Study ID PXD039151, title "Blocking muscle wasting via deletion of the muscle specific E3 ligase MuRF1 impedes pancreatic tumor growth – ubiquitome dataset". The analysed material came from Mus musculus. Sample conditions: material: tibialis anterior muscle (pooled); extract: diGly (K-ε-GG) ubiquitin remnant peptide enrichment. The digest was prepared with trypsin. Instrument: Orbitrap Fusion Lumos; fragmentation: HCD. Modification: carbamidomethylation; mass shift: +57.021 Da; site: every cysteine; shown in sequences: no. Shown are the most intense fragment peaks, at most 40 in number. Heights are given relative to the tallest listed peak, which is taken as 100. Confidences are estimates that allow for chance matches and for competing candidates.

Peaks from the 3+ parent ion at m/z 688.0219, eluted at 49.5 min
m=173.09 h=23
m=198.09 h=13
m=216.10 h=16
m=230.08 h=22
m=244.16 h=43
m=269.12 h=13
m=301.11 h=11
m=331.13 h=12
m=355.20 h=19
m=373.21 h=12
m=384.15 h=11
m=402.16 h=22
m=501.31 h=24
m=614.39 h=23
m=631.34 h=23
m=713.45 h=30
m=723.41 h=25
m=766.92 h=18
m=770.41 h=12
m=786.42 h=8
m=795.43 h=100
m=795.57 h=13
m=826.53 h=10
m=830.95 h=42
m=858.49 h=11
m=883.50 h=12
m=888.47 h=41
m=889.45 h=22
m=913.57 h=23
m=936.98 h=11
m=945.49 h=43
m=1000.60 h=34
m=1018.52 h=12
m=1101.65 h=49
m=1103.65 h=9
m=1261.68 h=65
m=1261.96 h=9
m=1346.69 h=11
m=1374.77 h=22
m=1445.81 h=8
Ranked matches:
- ATNDAGSALCTSSIVIKEPK [very strong, 99%]
PTMs: only the fixed ones | Precursor mass error: +1.3 ppm | Backbone bonds with an ion: 17 of 19 | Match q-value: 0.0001 | Protein match: Titin (Ttn, A2ASS6) | Location: 9212-9231 | Protein's organism: Mus musculus
Interpreted peaks:
173.09	b(2)
198.09	int. TN-H2O
216.10	int. TN
230.08	int. ND
244.16	y(2)
269.12	b(3)-H2O
301.11	int. NDA
331.13	int. TND
355.20	y(3)-H2O
373.21	y(3)
384.15	b(4)-H2O
402.16	b(4)
501.31	y(4)
614.39	y(5)
631.34	y(11)^2
713.45	y(6)
723.41	y(13)^2
766.92	y(14)^2
786.42	y(15)-H2O^2
795.43	y(15)^2
826.53	y(7)
830.95	y(16)^2
888.47	y(17)^2
913.57	y(8)
936.98	y(18)-NH3^2
945.49	y(18)^2
1000.60	y(9)
1101.65	y(10)
1261.68	y(11)
1374.77	y(12)
1445.81	y(13)